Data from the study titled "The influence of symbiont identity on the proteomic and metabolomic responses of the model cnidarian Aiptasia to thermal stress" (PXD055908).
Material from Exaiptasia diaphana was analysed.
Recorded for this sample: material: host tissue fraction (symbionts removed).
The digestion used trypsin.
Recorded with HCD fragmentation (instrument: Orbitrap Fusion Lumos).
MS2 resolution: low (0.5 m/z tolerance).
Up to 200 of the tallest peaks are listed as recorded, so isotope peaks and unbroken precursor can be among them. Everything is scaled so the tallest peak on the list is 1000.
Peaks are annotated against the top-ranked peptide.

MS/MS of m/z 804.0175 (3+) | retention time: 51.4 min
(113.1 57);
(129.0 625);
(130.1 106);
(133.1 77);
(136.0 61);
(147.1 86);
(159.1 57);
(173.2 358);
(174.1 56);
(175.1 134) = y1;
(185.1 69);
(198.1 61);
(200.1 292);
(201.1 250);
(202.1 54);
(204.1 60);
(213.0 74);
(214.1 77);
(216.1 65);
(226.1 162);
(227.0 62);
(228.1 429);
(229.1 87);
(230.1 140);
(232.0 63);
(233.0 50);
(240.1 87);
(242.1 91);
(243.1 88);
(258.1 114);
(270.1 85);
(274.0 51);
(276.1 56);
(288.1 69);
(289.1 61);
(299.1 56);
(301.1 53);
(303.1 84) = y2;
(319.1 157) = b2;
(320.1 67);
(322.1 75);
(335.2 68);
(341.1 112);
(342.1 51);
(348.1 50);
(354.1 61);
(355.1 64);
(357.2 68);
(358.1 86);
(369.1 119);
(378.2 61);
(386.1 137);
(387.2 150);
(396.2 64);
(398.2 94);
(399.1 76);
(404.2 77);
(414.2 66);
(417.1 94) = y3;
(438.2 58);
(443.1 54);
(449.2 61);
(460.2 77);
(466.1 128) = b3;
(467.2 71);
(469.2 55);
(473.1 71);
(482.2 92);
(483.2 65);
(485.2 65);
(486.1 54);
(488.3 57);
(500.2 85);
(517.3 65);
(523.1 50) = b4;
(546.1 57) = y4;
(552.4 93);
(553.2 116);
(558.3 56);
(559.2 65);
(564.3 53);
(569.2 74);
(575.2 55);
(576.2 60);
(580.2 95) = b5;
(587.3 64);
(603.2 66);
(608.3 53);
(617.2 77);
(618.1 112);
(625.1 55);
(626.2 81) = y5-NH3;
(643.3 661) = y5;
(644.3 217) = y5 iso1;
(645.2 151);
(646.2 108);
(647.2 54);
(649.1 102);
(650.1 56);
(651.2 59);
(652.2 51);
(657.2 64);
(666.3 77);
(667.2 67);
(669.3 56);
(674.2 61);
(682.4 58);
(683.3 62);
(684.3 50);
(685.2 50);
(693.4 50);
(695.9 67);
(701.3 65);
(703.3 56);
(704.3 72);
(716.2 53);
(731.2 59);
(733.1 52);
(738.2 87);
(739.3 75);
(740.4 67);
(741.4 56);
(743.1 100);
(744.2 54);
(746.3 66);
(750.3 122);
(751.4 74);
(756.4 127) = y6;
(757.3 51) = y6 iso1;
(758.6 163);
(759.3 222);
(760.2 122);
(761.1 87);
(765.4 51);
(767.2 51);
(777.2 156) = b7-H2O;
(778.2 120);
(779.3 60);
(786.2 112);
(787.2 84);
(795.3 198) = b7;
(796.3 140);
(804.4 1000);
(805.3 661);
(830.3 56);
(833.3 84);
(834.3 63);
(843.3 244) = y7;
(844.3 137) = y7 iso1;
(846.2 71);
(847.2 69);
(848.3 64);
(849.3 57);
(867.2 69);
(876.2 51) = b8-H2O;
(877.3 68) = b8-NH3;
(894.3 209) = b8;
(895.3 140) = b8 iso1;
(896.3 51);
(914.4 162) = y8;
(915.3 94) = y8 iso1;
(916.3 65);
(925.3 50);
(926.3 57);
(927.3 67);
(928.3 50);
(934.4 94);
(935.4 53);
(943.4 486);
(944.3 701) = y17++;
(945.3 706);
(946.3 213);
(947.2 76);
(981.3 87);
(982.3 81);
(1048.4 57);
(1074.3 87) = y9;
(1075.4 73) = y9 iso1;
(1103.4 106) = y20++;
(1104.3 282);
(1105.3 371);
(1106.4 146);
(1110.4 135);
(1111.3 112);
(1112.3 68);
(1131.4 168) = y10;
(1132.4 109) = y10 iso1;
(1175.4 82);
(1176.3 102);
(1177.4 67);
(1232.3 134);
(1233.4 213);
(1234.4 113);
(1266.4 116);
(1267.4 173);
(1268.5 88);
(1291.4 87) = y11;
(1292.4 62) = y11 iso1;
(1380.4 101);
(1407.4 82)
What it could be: {"(cam)-M(ox)NFGGSQVPQC(cam)GC(cam)ASLPENQR": "leaning, 70%"}
Measured neutral mass: 2409.031 Da